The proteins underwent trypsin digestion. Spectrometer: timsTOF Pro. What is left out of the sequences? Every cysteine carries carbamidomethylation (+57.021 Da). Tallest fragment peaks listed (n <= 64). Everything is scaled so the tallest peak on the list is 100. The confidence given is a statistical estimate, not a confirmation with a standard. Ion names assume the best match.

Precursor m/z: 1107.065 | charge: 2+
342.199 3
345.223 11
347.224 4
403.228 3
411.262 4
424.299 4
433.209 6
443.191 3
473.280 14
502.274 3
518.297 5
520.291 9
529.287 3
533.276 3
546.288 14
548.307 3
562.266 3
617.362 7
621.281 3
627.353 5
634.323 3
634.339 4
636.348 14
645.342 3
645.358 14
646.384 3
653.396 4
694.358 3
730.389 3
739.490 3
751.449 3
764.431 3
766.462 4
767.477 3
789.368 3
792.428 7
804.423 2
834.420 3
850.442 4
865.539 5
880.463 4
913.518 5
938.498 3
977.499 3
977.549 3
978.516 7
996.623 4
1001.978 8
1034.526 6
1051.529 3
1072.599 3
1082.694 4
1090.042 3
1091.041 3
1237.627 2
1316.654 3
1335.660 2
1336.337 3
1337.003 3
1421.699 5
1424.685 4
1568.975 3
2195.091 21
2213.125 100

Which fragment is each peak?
{"y3 +GLR": 345.223, "y4 +Q": 473.280, "y5 +Y": 636.348, "y7 +MI": 880.463, "y9 +GN": 1051.529, "y14": 1421.699, "y16++ +VF": 834.420, "b4": 433.209, "b5 +L": 546.288, "b6 +V": 645.358, "b7 +F": 792.428, "b9 +GQ": 977.499, "b10 +G": 1034.526, "b6-H2O": 627.353, "a5": 518.297, "a6": 617.362, "a7": 764.431, "internal-DLL": 342.199}

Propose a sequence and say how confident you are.
GFDLLVFGQGAGGNMIYQGLR
Estimated probability: 99%

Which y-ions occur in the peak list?
y3, y4, y5, y7, y9, y14 and y16.

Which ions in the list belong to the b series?
b4, b5, b6, b7, b9 and b10.